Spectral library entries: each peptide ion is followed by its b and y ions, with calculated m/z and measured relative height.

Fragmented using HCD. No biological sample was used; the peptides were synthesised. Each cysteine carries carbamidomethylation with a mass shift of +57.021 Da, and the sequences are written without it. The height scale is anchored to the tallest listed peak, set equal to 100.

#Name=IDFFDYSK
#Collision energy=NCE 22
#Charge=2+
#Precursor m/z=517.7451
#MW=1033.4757
ProductMz	Relative (%)	annotation
147.11	2	y1
229.12	70	b2
234.14	3	y2
376.19	8	b3
397.21	6	y3
403.69	13	y6++
512.24	14	y4
638.28	1	b5
659.30	27	y5
806.37	100	y6
921.40	63	y7

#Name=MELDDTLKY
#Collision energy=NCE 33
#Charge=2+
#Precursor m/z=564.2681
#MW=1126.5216
ProductMz	Relative (%)	annotation
182.08	29	y1
261.09	100	b2
310.18	61	y2
374.17	6	b3
423.26	16	y3
489.20	3	b4
524.31	14	y4
639.33	15	y5
754.36	36	y6
867.45	78	y7
996.49	37	y8

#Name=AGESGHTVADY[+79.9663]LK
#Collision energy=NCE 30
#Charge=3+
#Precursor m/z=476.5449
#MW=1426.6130
ProductMz	Relative (%)	annotation
129.07	33	b2
147.11	29	y1
260.20	13	y2
503.23	19	y3
513.74	24	y8++
542.25	14	y9++
585.76	52	y10++
618.25	21	y4
650.28	21	y11++
678.80	100	y12++
689.29	51	y5
788.36	28	y6
889.41	53	y7
1026.47	3	y8
1083.49	3	y9

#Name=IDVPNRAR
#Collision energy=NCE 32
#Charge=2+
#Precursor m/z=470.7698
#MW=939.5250
ProductMz	Relative (%)	annotation
175.12	10	y1
229.12	10	b2
246.16	1	y2
307.18	13	y5++
328.19	1	b3
356.71	100	y6++
414.23	5	y7++
613.35	9	y5
695.38	5	b6
766.42	2	b7
827.45	2	y7

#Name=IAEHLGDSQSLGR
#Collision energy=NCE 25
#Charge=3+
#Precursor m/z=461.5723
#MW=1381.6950
ProductMz	Relative (%)	annotation
173.12	2	y3++
175.12	3	y1
185.13	12	b2
216.63	5	y4++
232.14	22	y2
280.66	2	y5++
324.18	2	y6++
345.22	26	y3
368.68	7	b7++
412.20	8	b8++
432.26	100	y4
451.23	13	b4
466.74	1	y9++
476.23	7	b9++
519.75	4	b10++
535.27	15	y10++
560.32	10	y5
564.31	5	b5
599.79	16	y11++
621.34	2	b6
635.31	70	y12++
647.35	5	y6
736.36	12	b7
762.37	2	y7
819.40	11	y8
823.39	10	b8
932.48	5	y9
951.45	3	b9
1038.49	2	b10

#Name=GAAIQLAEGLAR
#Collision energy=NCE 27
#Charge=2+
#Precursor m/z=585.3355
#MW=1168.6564
ProductMz	Relative (%)	annotation
129.07	6	b2
175.12	7	y1
200.10	46	b3
246.16	9	y2
313.19	29	b4
416.26	23	y4
429.25	9	y8++
441.25	14	b5
485.79	7	y9++
545.30	24	y5
554.33	10	b6
616.34	74	y6
625.37	4	b7
729.43	68	y7
857.48	100	y8
970.57	10	y9
1041.61	4	y10

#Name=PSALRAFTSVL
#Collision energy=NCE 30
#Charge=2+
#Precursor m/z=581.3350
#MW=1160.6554
ProductMz	Relative (%)	annotation
132.10	33	y1
185.09	15	b2
231.17	32	y2
256.13	7	b3
318.20	3	y3
372.21	11	b7++
422.74	26	b8++
466.25	93	b9++
515.79	14	b10++
525.31	8	b5
596.35	4	b6
743.42	18	b7
844.47	21	b8
906.54	8	y8
931.50	100	b9
977.58	21	y9
1030.57	49	b10
1064.61	38	y10

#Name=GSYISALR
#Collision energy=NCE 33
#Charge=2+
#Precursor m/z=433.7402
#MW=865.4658
ProductMz	Relative (%)	annotation
145.06	4	b2
175.12	13	y1
288.20	4	y2
308.12	5	b3
359.24	9	y3
446.27	100	y4
559.36	57	y5
722.42	17	y6